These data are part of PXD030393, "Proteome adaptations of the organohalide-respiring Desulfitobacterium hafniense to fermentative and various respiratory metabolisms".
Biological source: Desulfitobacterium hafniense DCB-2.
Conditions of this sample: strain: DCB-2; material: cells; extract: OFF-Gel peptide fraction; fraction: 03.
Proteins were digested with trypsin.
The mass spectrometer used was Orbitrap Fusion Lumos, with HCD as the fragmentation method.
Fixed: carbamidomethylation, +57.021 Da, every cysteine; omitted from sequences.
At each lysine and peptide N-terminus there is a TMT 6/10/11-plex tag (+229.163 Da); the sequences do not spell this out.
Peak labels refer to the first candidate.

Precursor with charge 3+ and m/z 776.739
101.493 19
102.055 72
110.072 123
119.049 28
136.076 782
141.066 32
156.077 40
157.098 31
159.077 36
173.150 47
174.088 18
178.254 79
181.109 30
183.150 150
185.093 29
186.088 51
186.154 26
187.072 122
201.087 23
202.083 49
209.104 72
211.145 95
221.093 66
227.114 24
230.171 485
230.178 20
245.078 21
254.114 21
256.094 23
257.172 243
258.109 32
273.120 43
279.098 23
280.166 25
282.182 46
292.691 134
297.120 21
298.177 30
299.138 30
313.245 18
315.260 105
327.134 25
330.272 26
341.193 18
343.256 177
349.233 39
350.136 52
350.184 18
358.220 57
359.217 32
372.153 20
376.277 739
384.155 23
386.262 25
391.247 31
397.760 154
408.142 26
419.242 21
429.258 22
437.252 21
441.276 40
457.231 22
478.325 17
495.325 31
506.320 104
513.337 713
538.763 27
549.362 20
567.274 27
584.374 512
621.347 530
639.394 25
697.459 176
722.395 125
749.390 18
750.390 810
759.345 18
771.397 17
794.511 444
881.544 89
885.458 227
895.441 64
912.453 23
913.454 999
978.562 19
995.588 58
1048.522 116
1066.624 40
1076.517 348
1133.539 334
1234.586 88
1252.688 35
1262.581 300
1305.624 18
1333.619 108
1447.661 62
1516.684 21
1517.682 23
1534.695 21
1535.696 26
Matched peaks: {"913.454": "b5", "750.390": "b4", "136.076": "imm. Y", "376.277": "y1", "513.337": "y2", "621.347": "b3", "584.374": "y3", "230.171": "intact tag", "794.511": "y5", "1076.517": "b6", "1133.539": "b7", "1262.581": "b8", "257.172": "y2²⁺", "885.458": "a5", "343.256": "b1", "697.459": "y4", "397.760": "y5²⁺", "183.150": "internal PL-CO", "292.691": "y3²⁺", "722.395": "a4", "110.072": "imm. H", "187.072": "internal GE", "1048.522": "a6", "1333.619": "b9", "315.260": "a1", "506.320": "b2", "211.145": "internal PL", "881.544": "y6", "1234.586": "a8", "209.104": "internal AH", "102.055": "imm. E", "221.093": "internal YG", "895.441": "b5-H2O", "1447.661": "b10", "995.588": "y7", "350.136": "internal YGE", "186.088": "internal AN", "202.083": "internal NS", "282.182": "internal PLA", "273.120": "internal ANS", "1066.624": "y8", "441.276": "y6²⁺", "349.233": "y4²⁺", "159.077": "internal GE-CO", "1252.688": "y10", "258.109": "internal GEA", "157.098": "internal SP-CO", "495.325": "y2-H2O", "181.109": "internal AH-CO", "298.177": "internal SPL", "299.138": "internal NSP", "185.093": "internal SP", "408.142": "internal YDE", "1535.696": "b11 isotope", "280.166": "internal SPL-H2O", "327.134": "internal YY", "384.155": "internal YYG", "279.098": "internal YD", "201.087": "internal EA", "1517.682": "b11-NH3", "1516.684": "b11-H2O", "419.242": "internal PLAH", "1534.695": "b11", "245.078": "internal DE", "372.153": "internal GEAN", "978.562": "y7-NH3", "1305.624": "a9", "174.088": "internal NS-CO", "478.325": "a2"}
Match: LYDEYYGEANSPLAHK - 99%
Modified residues: only the fixed ones
Calculated monoisotopic mass: 2327.1840 Da
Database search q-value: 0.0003
Protein's organism: Desulfitobacterium hafniense
Order not shown by the fragments: none